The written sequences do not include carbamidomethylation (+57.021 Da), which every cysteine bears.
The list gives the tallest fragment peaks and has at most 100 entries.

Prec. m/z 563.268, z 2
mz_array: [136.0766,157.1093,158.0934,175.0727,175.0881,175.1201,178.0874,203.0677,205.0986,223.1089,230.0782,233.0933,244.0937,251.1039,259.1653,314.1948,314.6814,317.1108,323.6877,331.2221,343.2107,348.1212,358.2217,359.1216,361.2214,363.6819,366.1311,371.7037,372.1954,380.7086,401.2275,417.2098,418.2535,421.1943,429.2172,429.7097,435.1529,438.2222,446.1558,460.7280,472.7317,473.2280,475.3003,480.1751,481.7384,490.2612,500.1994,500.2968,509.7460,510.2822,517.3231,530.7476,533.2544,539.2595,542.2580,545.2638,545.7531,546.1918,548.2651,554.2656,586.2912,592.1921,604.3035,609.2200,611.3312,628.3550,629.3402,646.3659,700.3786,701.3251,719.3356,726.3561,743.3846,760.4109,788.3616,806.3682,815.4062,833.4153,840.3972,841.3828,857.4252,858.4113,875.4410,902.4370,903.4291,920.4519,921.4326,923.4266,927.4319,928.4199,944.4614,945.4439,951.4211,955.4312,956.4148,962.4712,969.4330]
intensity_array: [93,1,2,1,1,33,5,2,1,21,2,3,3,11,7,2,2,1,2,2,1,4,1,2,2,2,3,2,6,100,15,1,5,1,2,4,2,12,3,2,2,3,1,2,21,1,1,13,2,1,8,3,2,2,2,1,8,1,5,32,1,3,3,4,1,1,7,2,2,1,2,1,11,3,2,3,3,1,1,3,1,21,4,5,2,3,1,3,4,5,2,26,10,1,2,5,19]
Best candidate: YSDNEVSRR, probability 99%
Molecular formula: C45H72N16O18
Matched intensity: 82%
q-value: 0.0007
Protein: Kinesin-like protein KIF20B isoform X1 (LOC113499871, A0A7E5W7P1)
Protein's organism: Trichoplusia ni
Order not fixed by the main ion series: none
Matched peaks: 175.1201 is y1, 331.2221 is y2, 418.2535 is y3, 517.3231 is y4, 259.1653 is y4(2+), 646.3659 is y5, 323.6877 is y5(2+), 760.4109 is y6, 380.7086 is y6(2+), 875.4410 is y7, 438.2222 is y7(2+), 962.4712 is y8, 481.7384 is y8(2+), 251.1039 is b2, 366.1311 is b3, 480.1751 is b4, 609.2200 is b5, 951.4211 is b8, 157.1093 is y1-18, 158.0934 is y1-17, 314.1948 is y2-17, 401.2275 is y3-17, 500.2968 is y4-17, 628.3550 is y5-18, 629.3402 is y5-17, 314.6814 is y5-18(2+), 743.3846 is y6-17, 371.7037 is y6-18(2+), 372.1954 is y6-17(2+), 857.4252 is y7-18, 858.4113 is y7-17, 429.2172 is y7-18(2+), 429.7097 is y7-17(2+), 944.4614 is y8-18, 945.4439 is y8-17, 472.7317 is y8-18(2+), 473.2280 is y8-17(2+), 233.0933 is b2-18, 348.1212 is b3-18, 592.1921 is b5-17, 223.1089 is a2, 923.4266 is a8, 554.2656 is precursor-18(2+), 175.0727 is internal SD-28, 203.0677 is internal SD, 230.0782 is internal DN, 244.0937 is internal NE, 317.1108 is internal SDN, 343.2107 is internal VSR, 359.1216 is internal DNE, 446.1558 is internal SDNE, 136.0766 is imm. Y

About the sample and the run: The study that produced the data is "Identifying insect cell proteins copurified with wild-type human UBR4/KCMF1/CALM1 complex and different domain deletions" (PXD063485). The sample was prepared from Trichoplusia ni. Conditions of this sample: strain: High Five cells; material: purified recombinant human UBR4/KCMF1/CALM1 complex with copurified insect proteins; extract: HisTrap affinity and size-exclusion purification. Digestion of the proteins employed trypsin. Recorded with HCD fragmentation (instrument: Orbitrap Exploris 480).